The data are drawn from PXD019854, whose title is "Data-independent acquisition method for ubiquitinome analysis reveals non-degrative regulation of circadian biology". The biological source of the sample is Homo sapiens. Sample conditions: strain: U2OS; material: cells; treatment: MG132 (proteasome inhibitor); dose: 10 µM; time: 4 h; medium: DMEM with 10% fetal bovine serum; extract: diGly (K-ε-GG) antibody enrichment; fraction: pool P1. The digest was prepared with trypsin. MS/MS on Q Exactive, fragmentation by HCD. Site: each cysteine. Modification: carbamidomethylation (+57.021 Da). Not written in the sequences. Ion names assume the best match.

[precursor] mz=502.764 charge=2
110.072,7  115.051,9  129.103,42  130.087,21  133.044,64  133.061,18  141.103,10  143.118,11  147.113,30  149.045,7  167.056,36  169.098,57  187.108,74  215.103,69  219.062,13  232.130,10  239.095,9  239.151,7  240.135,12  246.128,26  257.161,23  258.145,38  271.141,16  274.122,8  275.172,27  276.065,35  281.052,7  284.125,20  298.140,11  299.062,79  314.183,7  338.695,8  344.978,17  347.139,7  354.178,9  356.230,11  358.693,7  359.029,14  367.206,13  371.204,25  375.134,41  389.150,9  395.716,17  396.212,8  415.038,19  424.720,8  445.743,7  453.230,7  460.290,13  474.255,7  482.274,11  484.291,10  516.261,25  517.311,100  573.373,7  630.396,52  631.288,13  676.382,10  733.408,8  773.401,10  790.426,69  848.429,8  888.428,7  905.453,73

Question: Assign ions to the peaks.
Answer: 129.103 y1-H2O, 130.087 y1-NH3, 133.044 C(cam) immonium, 147.113 y1, 187.108 a2, 215.103 b2, 246.128 int(CL-CO), 257.161 y2-H2O, 258.145 y2-NH3, 274.122 int(CL), 275.172 y2, 276.065 int(DC), 347.139 a3, 356.230 int(LK[GG]), 371.204 int(K[GG]Q), 375.134 b3, 389.150 int(DCL), 395.716 y5++, 453.230 y6++, 484.291 int(LK[GG]Q), 516.261 int(CLK[GG]), 517.311 y3, 630.396 y4, 631.288 int(DCLK[GG]), 773.401 y5-NH3, 790.426 y5, 888.428 y6-NH3, 905.453 y6

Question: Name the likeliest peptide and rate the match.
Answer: VDCLK[GG]QK 99%

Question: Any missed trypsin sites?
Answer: No.

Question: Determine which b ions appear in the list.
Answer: b2 and b3.

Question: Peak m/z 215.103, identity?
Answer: The ion b2 gives the peak at m/z 215.103; it corresponds to the first 2 residues (VD), charge 1+.

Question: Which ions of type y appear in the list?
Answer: y1, y2, y3, y4, y5 and y6.